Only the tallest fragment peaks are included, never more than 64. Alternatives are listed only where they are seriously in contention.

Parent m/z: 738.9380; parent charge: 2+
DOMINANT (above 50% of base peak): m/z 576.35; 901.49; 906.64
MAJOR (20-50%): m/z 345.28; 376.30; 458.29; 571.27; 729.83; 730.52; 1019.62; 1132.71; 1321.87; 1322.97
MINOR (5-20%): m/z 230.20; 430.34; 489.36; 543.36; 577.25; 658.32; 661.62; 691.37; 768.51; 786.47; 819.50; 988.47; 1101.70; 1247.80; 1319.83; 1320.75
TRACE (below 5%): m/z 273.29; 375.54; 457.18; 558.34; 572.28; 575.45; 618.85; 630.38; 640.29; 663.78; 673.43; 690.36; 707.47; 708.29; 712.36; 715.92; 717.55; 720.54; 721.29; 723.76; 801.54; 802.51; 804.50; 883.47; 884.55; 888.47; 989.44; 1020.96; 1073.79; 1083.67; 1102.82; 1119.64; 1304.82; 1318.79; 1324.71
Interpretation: (+229.16)-DLLSQDSLK(+229.16)
Posterior probability: 99%
Modified residues: a TMT 6/10/11-plex tag on the N-terminus and a TMT 6/10/11-plex tag on K9
Monoisotopic mass: 1475.8601 Da
Share of listed intensity explained: 73%
Bonds covered: 8 of 8
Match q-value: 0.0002
Protein match: Eukaryotic translation initiation factor 3 subunit E (PAPYR_4895, A0ABQ8UM88)
Protein's organism: Paratrimastix pyriformis
Observed mass: 1475.861 Da
Order taken from the database: none
Fragment annotation: 345.28 = b1, 376.30 = y1, 430.34 = a2, 458.29 = b2, 489.36 = y2, 543.36 = a3, 571.27 = b3, 572.28 = b3 M+1, 576.35 = y3, 577.25 = y3 M+1, 630.38 = a4, 658.32 = b4, 673.43 = y4-18, 691.37 = y4, 729.83 = parent-18^2, 768.51 = b5-18, 786.47 = b5, 801.54 = y5-18, 802.51 = y5-17, 819.50 = y5, 883.47 = b6-18, 888.47 = y6-18, 901.49 = b6, 906.64 = y6, 988.47 = b7, 989.44 = b7 M+1, 1019.62 = y7, 1083.67 = b8-18, 1101.70 = b8, 1102.82 = b8 M+1, 1132.71 = y8

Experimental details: Organism of origin: Paratrimastix pyriformis. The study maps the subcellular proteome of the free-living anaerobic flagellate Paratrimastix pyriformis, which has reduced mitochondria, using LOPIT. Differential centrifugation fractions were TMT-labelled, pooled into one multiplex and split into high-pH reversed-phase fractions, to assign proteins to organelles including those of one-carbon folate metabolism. Recorded for this sample: material: cells; tmt channels: differential centrifugation subcellular fractions (LOPIT). Protease: trypsin. Mass spectrometer Orbitrap Fusion, fragmentation CID. The fragment scans are low resolution (about ±0.5 m/z).